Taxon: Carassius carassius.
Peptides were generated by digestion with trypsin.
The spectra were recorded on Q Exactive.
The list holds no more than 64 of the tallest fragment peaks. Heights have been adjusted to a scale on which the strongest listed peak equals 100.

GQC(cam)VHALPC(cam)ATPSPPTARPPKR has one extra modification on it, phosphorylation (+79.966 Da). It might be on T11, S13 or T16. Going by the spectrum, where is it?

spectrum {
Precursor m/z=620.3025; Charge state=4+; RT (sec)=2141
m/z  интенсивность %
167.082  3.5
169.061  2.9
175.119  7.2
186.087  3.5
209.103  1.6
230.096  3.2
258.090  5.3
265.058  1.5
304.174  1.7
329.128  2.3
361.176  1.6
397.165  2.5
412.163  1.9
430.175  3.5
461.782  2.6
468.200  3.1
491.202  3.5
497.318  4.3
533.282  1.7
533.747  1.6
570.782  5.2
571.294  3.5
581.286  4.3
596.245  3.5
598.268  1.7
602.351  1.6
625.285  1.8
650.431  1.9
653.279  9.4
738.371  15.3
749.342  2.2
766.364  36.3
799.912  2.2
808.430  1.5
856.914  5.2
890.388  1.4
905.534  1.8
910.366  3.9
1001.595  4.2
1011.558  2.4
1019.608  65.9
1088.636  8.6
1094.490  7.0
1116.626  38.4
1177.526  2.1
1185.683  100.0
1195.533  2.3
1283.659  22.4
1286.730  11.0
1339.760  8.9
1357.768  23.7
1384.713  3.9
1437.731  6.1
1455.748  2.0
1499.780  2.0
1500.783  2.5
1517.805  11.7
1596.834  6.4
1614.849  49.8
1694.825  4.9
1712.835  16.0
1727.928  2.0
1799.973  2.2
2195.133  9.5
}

The modification resides on S13; written in full, GQC(cam)VHALPC(cam)ATPS(ph)PPTARPPKR. The signal assigned to b11++ at 598.268, b11 at 1195.533 and y11 at 1283.659 is compatible with S13 and not with T11. Compatible with y8++ at 461.782 and y9 at 1019.608: S13. Not compatible: T16.

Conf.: very strong, 99%
Matched peaks: {"1185.683": "y11-H3PO4", "1019.608": "y9", "1614.849": "y15-H3PO4", "766.364": "b7", "1357.768": "y13-H3PO4", "1283.659": "y11", "1712.835": "y15", "738.371": "a7", "1517.805": "y14-H3PO4", "1286.730": "y12-H3PO4", "2195.133": "y20-H3PO4", "653.279": "b6", "1088.636": "y10-H3PO4", "175.119": "y1", "1094.490": "b10", "1437.731": "y13-H2O", "258.090": "int PC(cam)", "856.914": "y15++", "1694.825": "y15-H2O", "497.318": "y4", "1001.595": "y9-H2O", "1384.713": "y12", "186.087": "b2", "430.175": "int PC(cam)AT", "230.096": "int PC(cam)-CO", "468.200": "int C(cam)VHA", "169.061": "b2-NH3", "461.782": "y8++", "397.165": "int C(cam)VH", "329.128": "int PC(cam)A", "1195.533": "b11", "749.342": "b7-NH3", "1177.526": "b11-H2O", "1727.928": "y16-H3PO4", "1455.748": "y13", "625.285": "a6", "905.534": "y8-NH3", "598.268": "b11++", "209.103": "int HA", "265.058": "int PS(ph)"}